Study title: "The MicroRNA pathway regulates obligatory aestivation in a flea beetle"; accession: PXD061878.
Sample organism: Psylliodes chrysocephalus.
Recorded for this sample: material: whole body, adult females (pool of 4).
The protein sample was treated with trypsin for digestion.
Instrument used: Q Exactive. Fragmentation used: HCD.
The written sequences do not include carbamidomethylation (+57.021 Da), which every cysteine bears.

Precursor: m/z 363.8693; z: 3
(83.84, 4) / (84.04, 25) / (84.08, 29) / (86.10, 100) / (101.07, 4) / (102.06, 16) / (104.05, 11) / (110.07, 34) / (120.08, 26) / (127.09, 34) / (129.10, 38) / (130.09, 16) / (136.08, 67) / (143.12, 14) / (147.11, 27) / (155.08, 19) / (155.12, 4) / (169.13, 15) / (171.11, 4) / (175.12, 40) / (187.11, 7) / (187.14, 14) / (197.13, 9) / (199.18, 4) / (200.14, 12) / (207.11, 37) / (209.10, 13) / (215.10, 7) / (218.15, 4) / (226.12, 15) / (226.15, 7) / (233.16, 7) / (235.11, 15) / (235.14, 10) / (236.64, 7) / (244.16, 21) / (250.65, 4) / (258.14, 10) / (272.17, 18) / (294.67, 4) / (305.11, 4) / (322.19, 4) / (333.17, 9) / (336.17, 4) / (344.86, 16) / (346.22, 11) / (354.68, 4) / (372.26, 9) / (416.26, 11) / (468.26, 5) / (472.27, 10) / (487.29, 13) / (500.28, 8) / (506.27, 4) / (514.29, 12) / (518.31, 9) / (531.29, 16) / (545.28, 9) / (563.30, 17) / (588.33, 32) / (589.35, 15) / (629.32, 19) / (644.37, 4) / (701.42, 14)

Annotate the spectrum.
y1 +K = 147.11 | y2 +P = 244.16 | y3 +K = 372.26 | y4 +D = 487.29 | y5 +T = 588.33 | y5++ = 294.67 | y6 +I = 701.42 | y8++ +SF = 468.26 | y9+++ +P = 344.86 | b2 +GP = 155.08 | y1-H2O = 129.10 | y1-NH3 = 130.09 | y2-H2O = 226.15 | y4-H2O++ = 235.14 | a2 = 127.09 | immonium K-NH3 = 84.08 | immonium L/I = 86.10 | immonium F = 120.08

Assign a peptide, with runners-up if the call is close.
GPSFITDKPK (very strong)